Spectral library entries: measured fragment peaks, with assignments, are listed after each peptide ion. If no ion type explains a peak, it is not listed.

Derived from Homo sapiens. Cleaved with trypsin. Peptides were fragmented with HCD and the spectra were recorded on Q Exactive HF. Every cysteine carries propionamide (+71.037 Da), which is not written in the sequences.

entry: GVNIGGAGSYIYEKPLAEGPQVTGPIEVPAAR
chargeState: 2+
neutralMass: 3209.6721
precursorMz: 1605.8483
271.140 : 7.7% (b3),
414.245 : 34.3% (y4),
513.316 : 22.0% (y5),
642.354 : 7.6% (y6),
852.493 : 8.7% (y8),
858.412 : 9.2% (b10-H2O),
876.423 : 8.0% (b10),
909.517 : 21.8% (y9),
971.490 : 6.3% (b11-H2O),
972.495 : 8.6% (b11-NH3),
989.512 : 13.2% (b11),
1010.562 : 25.0% (y10),
1152.574 : 7.4% (b12),
1281.615 : 11.0% (b13),
1282.621 : 12.2% (b13 13C),
1334.745 : 13.6% (y13),
1391.766 : 49.6% (y14),
1409.703 : 13.1% (b14),
1410.711 : 13.5% (b14 13C),
1520.809 : 18.4% (y15),
1521.812 : 19.1% (y15 13C),
1591.855 : 18.7% (y16),
1592.846 : 21.4% (y16 13C),
1597.339 : 34.6% (precursor-NH3^2),
1802.001 : 100.0% (y18),
1819.942 : 14.8% (b18),
1930.103 : 21.3% (y19),
2059.138 : 9.0% (y20),
2060.146 : 21.5% (y20 13C),
2222.195 : 15.0% (y21),
2335.276 : 6.1% (y22),
2336.283 : 15.3% (y22 13C)
Reliability: confident, 99%

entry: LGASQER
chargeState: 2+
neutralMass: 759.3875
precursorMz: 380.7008
84.045 : 8.6% (E-H2O immonium),
86.097 : 100.0% (L/I immonium),
101.071 : 4.4% (Q immonium),
102.055 : 5.8% (E immonium),
112.087 : 3.3% (R-NH3 immonium),
129.066 : 2.5% (GA internal),
143.118 : 7.6% (a2),
158.092 : 4.3% (y1-NH3),
171.113 : 17.1% (b2),
175.119 : 21.2% (y1),
304.163 : 2.1% (y2),
432.219 : 2.7% (y3),
519.253 : 15.2% (y4),
590.288 : 17.8% (y5),
629.296 : 2.5% (y6-H2O),
630.289 : 2.1% (y6-NH3),
647.311 : 49.6% (y6)
Reliability: confident, 99%